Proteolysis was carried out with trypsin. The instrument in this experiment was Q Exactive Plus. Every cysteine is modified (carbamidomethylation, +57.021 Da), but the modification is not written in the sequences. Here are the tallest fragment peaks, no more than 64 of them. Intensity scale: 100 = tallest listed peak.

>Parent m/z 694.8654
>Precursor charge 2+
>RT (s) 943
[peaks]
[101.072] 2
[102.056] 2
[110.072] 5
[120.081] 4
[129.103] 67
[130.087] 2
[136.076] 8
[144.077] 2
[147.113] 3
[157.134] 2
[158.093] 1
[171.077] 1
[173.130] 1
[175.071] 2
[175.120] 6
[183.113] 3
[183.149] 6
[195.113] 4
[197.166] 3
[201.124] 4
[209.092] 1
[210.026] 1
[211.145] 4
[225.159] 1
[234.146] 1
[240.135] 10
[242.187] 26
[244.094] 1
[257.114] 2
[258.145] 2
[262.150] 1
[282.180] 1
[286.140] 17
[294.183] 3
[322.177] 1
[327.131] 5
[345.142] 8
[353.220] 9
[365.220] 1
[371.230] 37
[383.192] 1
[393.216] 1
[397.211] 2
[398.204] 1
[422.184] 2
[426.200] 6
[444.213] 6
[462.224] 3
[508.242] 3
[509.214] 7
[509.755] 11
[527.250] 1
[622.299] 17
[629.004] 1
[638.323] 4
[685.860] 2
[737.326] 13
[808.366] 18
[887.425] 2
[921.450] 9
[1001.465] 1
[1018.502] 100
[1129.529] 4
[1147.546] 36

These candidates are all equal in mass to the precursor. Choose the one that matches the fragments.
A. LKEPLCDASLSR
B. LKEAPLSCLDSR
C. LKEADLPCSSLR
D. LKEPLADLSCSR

LKEPLADLSCSR, labeled D.

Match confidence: confident, 99%
Explained peaks:
102.056	imm(E)
158.093	y1-NH3
173.130	int. LS-CO
175.120	y1
183.113	int. LS-H2O
183.149	int. PL-CO
201.124	int. LS
211.145	int. PL
225.159	b2-NH3
240.135	int. KE-H2O
242.187	b2
258.145	int. KE
262.150	y2
282.180	int. PLA
353.220	b3-H2O
371.230	b3
397.211	int. PLAD
422.184	y3
509.214	y4
509.755	y9++
622.299	y5
638.323	y11++
685.860	prec-H2O++
737.326	y6
808.366	y7
921.450	y8
1018.502	y9
1129.529	y10-H2O
1147.546	y10